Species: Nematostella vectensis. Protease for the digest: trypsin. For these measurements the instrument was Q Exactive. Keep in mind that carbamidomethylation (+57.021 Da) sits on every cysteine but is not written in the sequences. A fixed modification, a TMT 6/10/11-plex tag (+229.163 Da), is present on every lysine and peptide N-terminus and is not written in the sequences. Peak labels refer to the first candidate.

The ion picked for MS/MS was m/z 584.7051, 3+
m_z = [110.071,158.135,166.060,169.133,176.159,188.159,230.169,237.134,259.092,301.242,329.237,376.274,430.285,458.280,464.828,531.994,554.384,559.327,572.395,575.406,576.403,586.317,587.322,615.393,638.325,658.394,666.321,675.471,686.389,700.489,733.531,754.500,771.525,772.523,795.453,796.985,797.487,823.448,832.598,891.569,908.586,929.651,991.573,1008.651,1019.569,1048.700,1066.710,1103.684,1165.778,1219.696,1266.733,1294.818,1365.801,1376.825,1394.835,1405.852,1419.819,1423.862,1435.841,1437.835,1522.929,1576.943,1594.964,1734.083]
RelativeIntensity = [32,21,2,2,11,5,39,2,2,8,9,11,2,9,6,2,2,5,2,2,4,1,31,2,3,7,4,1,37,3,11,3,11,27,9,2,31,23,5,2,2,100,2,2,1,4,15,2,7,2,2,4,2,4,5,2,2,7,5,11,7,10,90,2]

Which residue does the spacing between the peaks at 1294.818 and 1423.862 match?
The difference is 129.044, which corresponds to glutamate (E), residue mass 129.043.

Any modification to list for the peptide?
None to report.

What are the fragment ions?
y1+ +K = 376.274 | y2+ +K = 733.531 | y3+ +V = 832.598 | y4+ +P = 929.651 | y5+ +H = 1066.710 | y6+ +V = 1165.778 | y7+ +E = 1294.818 | y8+ +E = 1423.862 | b1+ +V = 329.237 | b2+ +E = 458.280 | b3+ +E = 587.322 | b4+ +V = 686.389 | b5+ +H = 823.448 | b7+ +PV = 1019.569 | b8+ +K = 1376.825 | y8-H2O+ = 1405.852 | a1+ = 301.242 | a2+ = 430.285 | a3+ = 559.327 | a4+ = 658.394 | a5+ = 795.453 | a7+ = 991.573 | internal VH = 237.134 | internal EE = 259.092 | internal PVK = 554.384 | H immonium = 110.071 | whole tag = 230.169

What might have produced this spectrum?
VEEVHPVKK
Probability: 0.99
Competing matches: nothing close

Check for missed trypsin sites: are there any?
1, on the C-terminal side of K8.

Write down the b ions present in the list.
b1, b2, b3, b4, b5, b7 and b8.